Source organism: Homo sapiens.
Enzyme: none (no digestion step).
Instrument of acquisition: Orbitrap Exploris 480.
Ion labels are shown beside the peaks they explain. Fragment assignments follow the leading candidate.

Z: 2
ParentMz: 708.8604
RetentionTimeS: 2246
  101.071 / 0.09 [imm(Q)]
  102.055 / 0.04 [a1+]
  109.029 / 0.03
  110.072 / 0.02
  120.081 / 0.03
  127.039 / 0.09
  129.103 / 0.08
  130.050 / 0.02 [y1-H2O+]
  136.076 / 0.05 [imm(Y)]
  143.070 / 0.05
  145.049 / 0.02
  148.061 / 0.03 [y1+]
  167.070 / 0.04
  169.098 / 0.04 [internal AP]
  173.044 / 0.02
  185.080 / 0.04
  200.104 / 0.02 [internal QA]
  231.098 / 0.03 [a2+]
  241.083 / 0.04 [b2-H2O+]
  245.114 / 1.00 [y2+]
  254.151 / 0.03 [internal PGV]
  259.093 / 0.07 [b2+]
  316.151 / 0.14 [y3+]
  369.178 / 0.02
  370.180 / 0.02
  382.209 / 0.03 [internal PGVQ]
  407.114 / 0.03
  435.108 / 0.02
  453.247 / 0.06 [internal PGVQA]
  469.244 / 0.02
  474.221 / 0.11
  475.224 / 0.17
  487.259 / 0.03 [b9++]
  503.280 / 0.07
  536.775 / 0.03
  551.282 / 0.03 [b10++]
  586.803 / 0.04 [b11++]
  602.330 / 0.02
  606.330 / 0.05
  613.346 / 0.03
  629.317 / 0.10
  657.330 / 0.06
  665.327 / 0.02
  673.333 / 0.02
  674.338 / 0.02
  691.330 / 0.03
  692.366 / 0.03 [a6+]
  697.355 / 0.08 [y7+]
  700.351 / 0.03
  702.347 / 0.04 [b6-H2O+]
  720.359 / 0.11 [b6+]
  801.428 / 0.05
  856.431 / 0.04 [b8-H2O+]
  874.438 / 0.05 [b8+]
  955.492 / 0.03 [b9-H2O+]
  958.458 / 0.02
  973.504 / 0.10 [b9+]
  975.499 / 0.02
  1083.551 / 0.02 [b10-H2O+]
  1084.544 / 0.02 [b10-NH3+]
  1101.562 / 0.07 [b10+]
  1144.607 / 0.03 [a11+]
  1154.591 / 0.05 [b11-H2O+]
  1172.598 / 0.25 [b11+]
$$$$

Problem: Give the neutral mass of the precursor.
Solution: Mass (neutral) 1415.706 Da, computed as (m/z − 1.00728) × 2.

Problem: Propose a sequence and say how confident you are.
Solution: EEIKGYPGVQAPE, secure, 99%

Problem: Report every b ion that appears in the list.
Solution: b2, b6, b8, b9, b10 and b11.

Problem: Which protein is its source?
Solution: Secretogranin-1 (CHGB, P05060), residues 343 to 355.

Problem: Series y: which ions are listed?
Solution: y1, y2, y3 and y7.

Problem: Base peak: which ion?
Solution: mz=245.114; ion=y2+; description=the last 2 residues (PE), charge 1+